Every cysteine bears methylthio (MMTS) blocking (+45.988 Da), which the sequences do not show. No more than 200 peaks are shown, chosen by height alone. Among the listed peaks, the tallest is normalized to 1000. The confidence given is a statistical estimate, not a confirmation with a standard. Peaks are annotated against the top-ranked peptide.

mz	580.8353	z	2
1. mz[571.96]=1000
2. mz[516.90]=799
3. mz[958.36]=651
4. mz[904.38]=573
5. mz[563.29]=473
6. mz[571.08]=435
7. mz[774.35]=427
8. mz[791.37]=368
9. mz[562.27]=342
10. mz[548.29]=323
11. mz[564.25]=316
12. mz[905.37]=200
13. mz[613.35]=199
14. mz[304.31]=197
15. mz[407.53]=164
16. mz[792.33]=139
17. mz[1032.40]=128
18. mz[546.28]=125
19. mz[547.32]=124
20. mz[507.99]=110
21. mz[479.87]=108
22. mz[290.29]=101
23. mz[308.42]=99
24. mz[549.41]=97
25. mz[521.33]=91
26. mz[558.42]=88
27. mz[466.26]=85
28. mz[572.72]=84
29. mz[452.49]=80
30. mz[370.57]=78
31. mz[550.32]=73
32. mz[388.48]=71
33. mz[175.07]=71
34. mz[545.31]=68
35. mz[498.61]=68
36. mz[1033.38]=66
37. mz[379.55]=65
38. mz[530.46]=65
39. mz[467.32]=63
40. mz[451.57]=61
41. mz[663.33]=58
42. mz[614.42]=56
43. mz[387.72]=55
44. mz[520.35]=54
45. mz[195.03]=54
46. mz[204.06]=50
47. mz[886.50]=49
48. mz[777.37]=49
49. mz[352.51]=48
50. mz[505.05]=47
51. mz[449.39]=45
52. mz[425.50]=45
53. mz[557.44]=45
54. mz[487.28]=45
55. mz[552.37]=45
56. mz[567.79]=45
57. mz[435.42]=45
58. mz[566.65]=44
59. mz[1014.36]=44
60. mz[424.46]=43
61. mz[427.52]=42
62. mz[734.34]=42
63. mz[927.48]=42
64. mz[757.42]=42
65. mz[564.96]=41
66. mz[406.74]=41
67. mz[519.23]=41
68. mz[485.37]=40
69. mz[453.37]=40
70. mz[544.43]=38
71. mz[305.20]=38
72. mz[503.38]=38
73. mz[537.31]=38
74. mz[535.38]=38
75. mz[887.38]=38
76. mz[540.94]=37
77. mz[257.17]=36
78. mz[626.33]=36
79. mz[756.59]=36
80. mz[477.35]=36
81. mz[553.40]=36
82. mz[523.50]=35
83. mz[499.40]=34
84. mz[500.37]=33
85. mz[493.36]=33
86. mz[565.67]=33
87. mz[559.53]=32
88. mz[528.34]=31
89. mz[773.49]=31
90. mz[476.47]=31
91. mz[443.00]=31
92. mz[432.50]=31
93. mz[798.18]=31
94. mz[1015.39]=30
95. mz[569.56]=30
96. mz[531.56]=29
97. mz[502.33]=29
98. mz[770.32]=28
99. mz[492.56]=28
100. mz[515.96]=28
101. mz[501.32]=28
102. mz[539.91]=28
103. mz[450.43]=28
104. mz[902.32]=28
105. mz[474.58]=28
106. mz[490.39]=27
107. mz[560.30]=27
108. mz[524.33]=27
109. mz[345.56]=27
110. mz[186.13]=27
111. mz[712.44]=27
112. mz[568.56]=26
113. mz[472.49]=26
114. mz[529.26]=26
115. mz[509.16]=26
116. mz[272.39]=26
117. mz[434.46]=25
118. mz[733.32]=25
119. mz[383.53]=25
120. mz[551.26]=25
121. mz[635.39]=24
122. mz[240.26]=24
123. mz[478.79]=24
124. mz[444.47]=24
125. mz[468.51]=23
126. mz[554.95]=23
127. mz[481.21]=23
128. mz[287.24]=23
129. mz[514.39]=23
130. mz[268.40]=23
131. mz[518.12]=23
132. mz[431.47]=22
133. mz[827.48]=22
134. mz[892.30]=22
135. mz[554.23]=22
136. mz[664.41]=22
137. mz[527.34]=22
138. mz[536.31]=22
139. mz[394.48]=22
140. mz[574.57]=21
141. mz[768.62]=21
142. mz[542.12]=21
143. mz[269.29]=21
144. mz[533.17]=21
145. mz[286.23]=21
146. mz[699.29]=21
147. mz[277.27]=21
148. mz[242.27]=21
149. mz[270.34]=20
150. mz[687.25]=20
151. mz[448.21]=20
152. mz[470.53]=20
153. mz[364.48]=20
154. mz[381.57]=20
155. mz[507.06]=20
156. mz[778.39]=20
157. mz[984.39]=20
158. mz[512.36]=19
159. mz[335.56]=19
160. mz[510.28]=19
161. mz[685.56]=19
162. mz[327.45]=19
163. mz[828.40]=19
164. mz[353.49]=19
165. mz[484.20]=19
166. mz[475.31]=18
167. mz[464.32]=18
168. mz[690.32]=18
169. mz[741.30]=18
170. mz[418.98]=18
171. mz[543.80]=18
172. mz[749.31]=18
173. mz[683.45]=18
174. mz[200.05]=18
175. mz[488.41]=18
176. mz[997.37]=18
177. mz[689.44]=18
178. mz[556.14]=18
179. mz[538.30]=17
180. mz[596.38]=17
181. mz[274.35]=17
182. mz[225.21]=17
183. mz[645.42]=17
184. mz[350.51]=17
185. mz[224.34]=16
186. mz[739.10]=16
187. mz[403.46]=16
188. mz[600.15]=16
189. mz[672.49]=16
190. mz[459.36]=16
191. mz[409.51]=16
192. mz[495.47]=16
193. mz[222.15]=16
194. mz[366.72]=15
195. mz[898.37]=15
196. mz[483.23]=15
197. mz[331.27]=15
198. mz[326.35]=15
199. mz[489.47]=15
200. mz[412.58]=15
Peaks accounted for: 571.96 p-H2O++, 516.90 y11++, 904.38 y10, 774.35 y9-NH3, 791.37 y9, 548.29 y6, 905.37 y10 iso1, 613.35 b6, 792.33 y9 iso1, 507.99 b11++ or y11-H2O++, 549.41 y6 iso1, 663.33 y7, 614.42 b6 iso1, 734.34 y8, 927.48 b10, 257.17 b2, 712.44 b7, 664.41 y7 iso1
Sequence: KKIGADVGGTSK
Confidence: firm
Not ruled out: none close
Mass error: -0.0 ppm; Explained intensity: 34%; Protein: Thioredoxin-like protein (tlp, A0A2H4GDD2); Taxon: Bemisia tabaci; Order taken from the database: G8-T10, S11-K12

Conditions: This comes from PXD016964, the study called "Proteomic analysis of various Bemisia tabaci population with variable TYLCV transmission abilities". Organism(s): Bemisia tabaci. Recorded for this sample: material: whole adult insects; medium: cotton seedlings. Enzyme used for proteolysis: trypsin. Spectrometer: LTQ Orbitrap Velos. Expect fragment mass errors of up to 0.5 m/z.